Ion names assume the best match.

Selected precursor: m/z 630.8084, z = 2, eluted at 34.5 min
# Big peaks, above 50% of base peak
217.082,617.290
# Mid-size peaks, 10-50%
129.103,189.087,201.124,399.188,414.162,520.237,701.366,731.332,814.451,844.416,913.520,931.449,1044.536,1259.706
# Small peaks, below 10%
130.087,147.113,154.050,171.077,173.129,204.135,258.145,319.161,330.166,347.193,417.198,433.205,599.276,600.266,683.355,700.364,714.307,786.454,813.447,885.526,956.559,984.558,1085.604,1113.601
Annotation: 147.113 (y_1 +K) | 204.135 (y_2 +G) | 319.161 (y_3 +D) | 433.205 (y_4 +N) | 520.237 (y_5 +S) | 617.290 (y_6 +P) | 731.332 (y_7 +N) | 844.416 (y_8 +L) | 931.449 (y_9 +S) | 1044.536 (y_10 +L) | 217.082 (b_2 +SE) | 330.166 (b_3 +L) | 417.198 (b_4 +S) | 129.103 (y_1-H2O) | 130.087 (y_1-NH3) | 599.276 (y_6-H2O) | 600.266 (y_6-NH3) | 714.307 (y_7-NH3) | 399.188 (b_4-H2O) | 189.087 (a_2) | 173.129 (internal-LS-CO) | 201.124 (internal-LS) | 414.162 (internal-PSND)
Match: SELSLNPSNDGK
Match probability: 99%
Close rivals: nothing close
Chemical formula: C51H85N15O22
Mass error: +2.3 ppm
Explained intensity: 71%
Backbone bonds with an ion: 10 of 11
Protein: Ribosome-recycling factor (frr, A0A0B7GRI9)
Observed mass: 1259.602 Da
Order not shown by the fragments: S1-E2

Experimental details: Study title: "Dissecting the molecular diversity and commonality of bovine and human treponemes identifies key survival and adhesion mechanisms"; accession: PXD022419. The sample: organism: Treponema phagedenis; material: cell pellet. Digestion of the proteins employed trypsin. The mass spectrometer used for acquisition was Q Exactive.